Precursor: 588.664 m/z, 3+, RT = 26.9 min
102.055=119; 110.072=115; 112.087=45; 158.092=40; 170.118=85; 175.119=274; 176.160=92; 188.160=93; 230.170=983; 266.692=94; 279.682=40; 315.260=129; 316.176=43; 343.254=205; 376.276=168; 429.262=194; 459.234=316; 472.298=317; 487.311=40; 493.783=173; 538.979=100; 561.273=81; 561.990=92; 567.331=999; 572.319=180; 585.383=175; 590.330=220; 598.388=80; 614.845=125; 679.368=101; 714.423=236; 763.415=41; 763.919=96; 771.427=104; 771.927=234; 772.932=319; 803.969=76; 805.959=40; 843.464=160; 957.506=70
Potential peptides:
* [+229.1629]-LELEENQM[+15.9949]K[+229.1629]R (confidence 0.99)
Calculated monoisotopic mass: 1762.9653 Da; Cleavages seen: 8 of 9; Protein: ATP-binding cassette sub-family F member 2 (Abcf2, Q99LE6); Organism: Mus musculus; Measured neutral mass: 1762.970 Da; Residues the ladder does not order: Q7-M8
Fragment ions:
| m/z | ion |
|---|---|
| 102.055 | imm. E |
| 112.087 | imm. R-NH3 |
| 158.092 | y1-NH3 |
| 175.119 | y1 |
| 230.170 | intact tag |
| 266.692 | y2++ |
| 315.260 | a1 |
| 343.254 | b1 |
| 472.298 | b2 |
| 567.331 | prec-CH4SO+++ |
| 585.383 | b3 |
| 714.423 | b4 |
| 843.464 | b5 |
| 957.506 | b6 |

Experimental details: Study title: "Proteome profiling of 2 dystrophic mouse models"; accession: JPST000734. Sample source (organism): Mus musculus. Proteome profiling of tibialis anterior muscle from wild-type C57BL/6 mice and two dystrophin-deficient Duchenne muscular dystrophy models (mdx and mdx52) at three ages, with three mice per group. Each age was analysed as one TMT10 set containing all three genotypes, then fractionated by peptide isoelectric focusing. Experimental condition: strain: C57BL/6 background; material: tibialis anterior muscle; health: mixed: healthy and Duchenne muscular dystrophy models; time: 80 weeks of age; multiplexed genotypes: wild type, mdx, mdx52 (3 mice each); fraction: IEF fraction 71. Protease used: trypsin. Mass spectrometer: Q Exactive. Fragmentation method: HCD.